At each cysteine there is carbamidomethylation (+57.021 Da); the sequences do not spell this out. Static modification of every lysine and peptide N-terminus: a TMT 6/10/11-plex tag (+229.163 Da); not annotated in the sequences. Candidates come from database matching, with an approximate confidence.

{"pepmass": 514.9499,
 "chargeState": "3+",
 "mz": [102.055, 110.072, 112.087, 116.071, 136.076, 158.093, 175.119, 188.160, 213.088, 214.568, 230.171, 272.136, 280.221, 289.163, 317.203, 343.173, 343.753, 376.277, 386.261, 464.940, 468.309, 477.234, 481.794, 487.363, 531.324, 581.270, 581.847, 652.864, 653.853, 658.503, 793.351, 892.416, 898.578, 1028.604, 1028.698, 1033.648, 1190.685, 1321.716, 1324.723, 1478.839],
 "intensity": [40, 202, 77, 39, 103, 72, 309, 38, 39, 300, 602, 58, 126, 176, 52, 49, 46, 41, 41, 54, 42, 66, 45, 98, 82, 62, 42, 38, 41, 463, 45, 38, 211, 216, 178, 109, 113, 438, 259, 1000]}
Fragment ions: y1 (175.119) | y2 (289.163) | y4 (581.270) | b2++ (343.753) | b4++ (481.794) | y1-NH3 (158.093) | y2-NH3 (272.136) | y6-CH4SO (793.351) | y7-CH4SO (892.416) | b4-CH4SO (898.578) | b6-CH4SO (1190.685) | a2 (658.503) | E immonium (102.055) | R-NH3 immonium (112.087) | Y immonium (136.076) | tag ion (230.171)
Ranked matches:
1. KVM(ox)EYENR: confident, 99%
Modified residues: oxidation on M3
Monoisotopic mass: 1541.8278 Da
Intensity explained: 41%
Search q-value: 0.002
Species: Homo sapiens

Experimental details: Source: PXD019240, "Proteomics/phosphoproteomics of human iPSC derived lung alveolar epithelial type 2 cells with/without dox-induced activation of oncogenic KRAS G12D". The sample was taken from Homo sapiens. The sample: strain: iPSC line with NKX2-1 GFP and SFTPC tdTomato reporters; material: iPSC-derived alveolar epithelial type 2 cells; genotype: doxycycline-inducible KRAS G12D in AAVS1; extract: whole proteome; tmt mix: doxycycline vs vehicle. Digestion was done with trypsin. Tandem mass spectra were obtained on Q Exactive HF-X. These are deconvoluted peaks, so an ion of higher charge, the precursor included, can appear at its 1+ m/z.